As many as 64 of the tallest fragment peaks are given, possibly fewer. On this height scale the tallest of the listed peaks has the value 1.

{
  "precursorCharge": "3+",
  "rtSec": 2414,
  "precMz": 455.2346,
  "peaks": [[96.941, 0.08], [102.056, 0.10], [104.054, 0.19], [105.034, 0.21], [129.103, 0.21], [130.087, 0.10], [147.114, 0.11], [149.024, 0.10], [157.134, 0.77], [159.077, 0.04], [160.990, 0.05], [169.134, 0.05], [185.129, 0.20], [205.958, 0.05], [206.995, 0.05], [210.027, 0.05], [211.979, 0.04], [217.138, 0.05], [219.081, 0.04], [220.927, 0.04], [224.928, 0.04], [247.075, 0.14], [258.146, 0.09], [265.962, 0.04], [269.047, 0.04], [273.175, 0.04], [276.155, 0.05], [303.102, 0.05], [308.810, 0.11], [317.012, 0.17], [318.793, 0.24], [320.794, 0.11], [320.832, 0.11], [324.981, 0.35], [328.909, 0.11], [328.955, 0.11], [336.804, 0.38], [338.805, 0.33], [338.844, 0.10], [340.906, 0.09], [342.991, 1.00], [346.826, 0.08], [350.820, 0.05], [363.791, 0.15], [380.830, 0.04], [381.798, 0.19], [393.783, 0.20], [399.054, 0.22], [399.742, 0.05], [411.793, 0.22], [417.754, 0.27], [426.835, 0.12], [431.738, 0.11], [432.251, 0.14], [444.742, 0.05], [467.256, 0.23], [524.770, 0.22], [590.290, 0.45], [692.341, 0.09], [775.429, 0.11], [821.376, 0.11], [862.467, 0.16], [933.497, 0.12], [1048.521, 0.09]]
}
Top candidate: ALMDASSKQGVEK
Conf.: very strong, 99%
Modified residues: none
Elemental formula: C56H98N16O21S
Monoisotopic mass: 1362.6813 Da
Bonds covered: 8 of 12
Stretches of unproven order: A1-L2, S7-Q9, G10-V11
Peak assignments: 147.114 [y1] | 276.155 [y2] | 432.251 [y4] | 775.429 [y7] | 862.467 [y8] | 431.738 [y8^2] | 933.497 [y9] | 467.256 [y9^2] | 1048.521 [y10] | 524.770 [y10^2] | 590.290 [y11^2] | 185.129 [b2] | 129.103 [y1-18] | 130.087 [y1-17] | 258.146 [y2-18] | 157.134 [a2] | 102.056 [Imm-E] | 104.054 [Imm-M]

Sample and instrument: Organisms in this study: Leishmania tarentolae and Trypanosoma cruzi strain CL Brener. The digestion used trypsin. Note that the instrument was Q Exactive.